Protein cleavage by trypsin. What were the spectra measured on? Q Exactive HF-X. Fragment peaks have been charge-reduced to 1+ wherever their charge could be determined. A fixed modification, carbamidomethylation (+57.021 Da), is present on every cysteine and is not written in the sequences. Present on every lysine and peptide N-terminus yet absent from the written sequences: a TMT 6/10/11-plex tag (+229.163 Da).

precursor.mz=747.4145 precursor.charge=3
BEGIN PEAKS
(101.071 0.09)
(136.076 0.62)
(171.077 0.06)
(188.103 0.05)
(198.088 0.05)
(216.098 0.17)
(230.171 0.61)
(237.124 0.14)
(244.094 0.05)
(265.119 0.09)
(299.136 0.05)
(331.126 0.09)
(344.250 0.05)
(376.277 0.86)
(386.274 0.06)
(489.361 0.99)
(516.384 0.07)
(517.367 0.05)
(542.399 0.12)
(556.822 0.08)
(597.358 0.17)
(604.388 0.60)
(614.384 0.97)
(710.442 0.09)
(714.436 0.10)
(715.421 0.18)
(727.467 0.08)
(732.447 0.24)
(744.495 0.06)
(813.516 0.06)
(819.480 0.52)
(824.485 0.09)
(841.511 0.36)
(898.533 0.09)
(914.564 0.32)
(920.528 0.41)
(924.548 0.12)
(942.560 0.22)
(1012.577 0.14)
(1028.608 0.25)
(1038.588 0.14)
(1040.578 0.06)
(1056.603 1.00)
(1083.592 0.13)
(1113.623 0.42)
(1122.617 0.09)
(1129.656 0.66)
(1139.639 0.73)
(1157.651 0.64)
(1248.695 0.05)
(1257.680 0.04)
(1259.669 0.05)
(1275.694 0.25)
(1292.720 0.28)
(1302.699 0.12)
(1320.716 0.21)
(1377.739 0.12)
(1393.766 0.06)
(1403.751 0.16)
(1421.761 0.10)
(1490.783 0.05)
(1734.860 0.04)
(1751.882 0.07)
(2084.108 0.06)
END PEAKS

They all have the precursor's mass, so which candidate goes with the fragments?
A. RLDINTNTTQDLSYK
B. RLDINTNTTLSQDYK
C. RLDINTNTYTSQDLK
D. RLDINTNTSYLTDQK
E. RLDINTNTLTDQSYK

Option: C; peptide: RLDINTNTYTSQDLK. b and y ions matched to peaks: 9 for A, 9 for B, 17 for C, 9 for D and 9 for E.

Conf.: 99%
Peak identities: 1056.603 [b7]; 489.361 [y2]; 614.384 [b3]; 376.277 [y1]; 1139.639 [b8-18]; 1129.656 [a8]; 1157.651 [b8]; 136.076 [imm. Y]; 230.171 [whole tag]; 604.388 [y3]; 819.480 [y5]; 920.528 [y6]; 841.511 [b5]; 914.564 [a6]; 1292.720 [a9]; 1028.608 [a7]; 732.447 [y4]; 942.560 [b6]; 1320.716 [b9]; 715.421 [y4-17]; 597.358 [b3-17]; 216.098 [int(NT)]; 1403.751 [b10-18]; 237.124 [int(TY-28)]; 1038.588 [b7-18]; 1083.592 [y7]; 924.548 [b6-18]; 1302.699 [b9-18]; 714.436 [y4-18]; 1421.761 [b10]; 824.485 [b5-17]; 101.071 [imm. Q]; 710.442 [b4-17]; 331.126 [int(SQD)]; 265.119 [int(TY)]; 727.467 [b4]; 1751.882 [b13]; 813.516 [a5]; 1393.766 [a10]; 386.274 [b1]; 1490.783 [b11-18]; 198.088 [int(NT-18)]; 188.103 [int(NT-28)]; 244.094 [int(QD)]; 1734.860 [b13-17]